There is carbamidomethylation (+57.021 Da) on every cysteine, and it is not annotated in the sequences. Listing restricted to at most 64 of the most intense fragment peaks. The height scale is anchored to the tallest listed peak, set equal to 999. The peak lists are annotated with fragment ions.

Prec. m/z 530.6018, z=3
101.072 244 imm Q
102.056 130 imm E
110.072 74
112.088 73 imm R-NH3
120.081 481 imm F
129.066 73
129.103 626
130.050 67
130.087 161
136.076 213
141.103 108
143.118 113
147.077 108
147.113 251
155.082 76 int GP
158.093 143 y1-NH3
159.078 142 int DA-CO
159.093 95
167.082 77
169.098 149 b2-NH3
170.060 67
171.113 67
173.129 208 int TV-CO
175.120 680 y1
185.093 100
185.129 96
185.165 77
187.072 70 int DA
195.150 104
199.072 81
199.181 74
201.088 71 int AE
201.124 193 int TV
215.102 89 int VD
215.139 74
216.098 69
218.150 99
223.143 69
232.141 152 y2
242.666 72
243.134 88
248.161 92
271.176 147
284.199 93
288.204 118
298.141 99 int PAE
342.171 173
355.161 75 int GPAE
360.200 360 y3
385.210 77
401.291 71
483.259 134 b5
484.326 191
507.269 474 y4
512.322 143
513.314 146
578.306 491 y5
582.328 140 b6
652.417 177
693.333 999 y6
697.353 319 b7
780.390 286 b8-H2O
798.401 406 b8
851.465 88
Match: KGPAEVDTVDAFQGR
How sure: high
PTMs: none
Calculated monoisotopic mass: 1588.7845 Da
Mass error: -0.6 ppm
Matched intensity: 59%
Taxon: Homo sapiens
Observed mass: 1588.784 Da
Residues the ladder does not order: K1-E5

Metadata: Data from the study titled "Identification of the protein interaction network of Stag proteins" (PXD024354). The sample material stems from Homo sapiens. The study maps chromatin-bound STAG1 (SA1) interaction partners in HCT116 cells with and without acute auxin-induced RAD21 (cohesin) degradation. SA1 immunoprecipitations from untreated, auxin-treated, control siRNA and SA1 siRNA cells, plus IgG mock pulldowns, were compared by label-free quantification in three biological replicates. Recorded for this sample: strain: HCT116 RAD21-mAID-mClover OsTIR1; material: chromatin-bound protein immunoprecipitate. Proteolysis was carried out with trypsin. Acquisition instrument: Q Exactive. Fragment peaks have been charge-reduced to 1+ wherever their charge could be determined.